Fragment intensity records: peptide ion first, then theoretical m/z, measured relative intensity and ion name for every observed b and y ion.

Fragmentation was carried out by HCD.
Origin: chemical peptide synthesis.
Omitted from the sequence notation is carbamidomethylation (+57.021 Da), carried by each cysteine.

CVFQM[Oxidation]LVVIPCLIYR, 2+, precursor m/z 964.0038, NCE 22
175.119 11 y1
260.106 20 b2
338.182 41 y2
407.175 24 b3
451.266 20 y3
535.233 60 b4
682.269 83 b5
760.920 45 y12++
795.353 134 b6
821.434 999 y6
834.454 64 y13++
894.421 236 b7
934.518 368 y7
993.490 304 b8
1033.586 422 y8
1106.574 410 b9
1132.655 221 y9
1245.739 106 y10
1392.774 91 y11

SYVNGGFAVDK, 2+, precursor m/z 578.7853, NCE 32
147.113 53 y1
251.103 999 b2
262.140 189 y2
290.160 2 y5++
350.171 86 b3
361.208 126 y3
432.245 137 y4
453.738 8 y9++
464.214 8 b4
521.235 6 b5
535.269 3 y10++
579.314 45 y5
636.335 58 y6
693.357 236 y7
725.325 2 b7
796.362 1 b8
807.400 456 y8
906.468 308 y9
1069.531 3 y10

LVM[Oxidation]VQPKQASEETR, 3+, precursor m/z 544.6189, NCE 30
175.119 153 y1
213.160 185 b2
276.167 64 y2
360.195 154 b3
405.209 49 y3
459.264 23 b4
523.267 351 y9++
534.252 102 y4
587.297 50 y10++
621.284 99 y5
636.831 208 y11++
678.845 106 b12++
692.321 93 y6
710.348 999 y12++
759.883 250 y13++
820.380 67 y7
1045.527 99 y9

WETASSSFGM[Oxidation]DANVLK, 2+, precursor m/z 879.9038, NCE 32
147.113 648 y1
260.197 314 y2
316.129 999 b2
417.177 793 b3
473.308 227 y4
544.345 320 y5
863.429 643 y8
1010.498 320 y9
1097.530 371 y10
1184.562 376 y11
1271.594 713 y12
1342.631 569 y13
1443.678 799 y14

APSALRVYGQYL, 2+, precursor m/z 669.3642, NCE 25
132.102 74 y1
169.097 130 b2
256.129 78 b3
295.165 880 y2
327.166 68 b4
423.224 41 y3
429.745 12 b8++
440.250 51 b5
458.256 13 b9++
480.245 87 y4
506.285 3 y8++
522.285 647 b10++
585.319 9 y10++
596.352 120 b6
603.817 623 b11++
633.846 430 y11++
643.309 90 y5
695.420 203 b7
742.377 35 y6
858.483 417 b8
898.478 115 y7
915.505 119 b9
1011.562 99 y8
1043.563 999 b10
1082.599 73 y9
1169.631 243 y10
1206.627 99 b11
1266.684 13 y11

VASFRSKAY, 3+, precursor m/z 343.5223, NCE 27
171.113 133 b2
182.081 999 y1
253.118 372 y2
312.677 12 y5++
381.213 18 y3
386.211 26 y6++
429.727 213 y7++
465.246 255 y8++
468.245 34 y4
624.346 53 y5
648.346 9 b6
771.415 63 y6
858.447 35 y7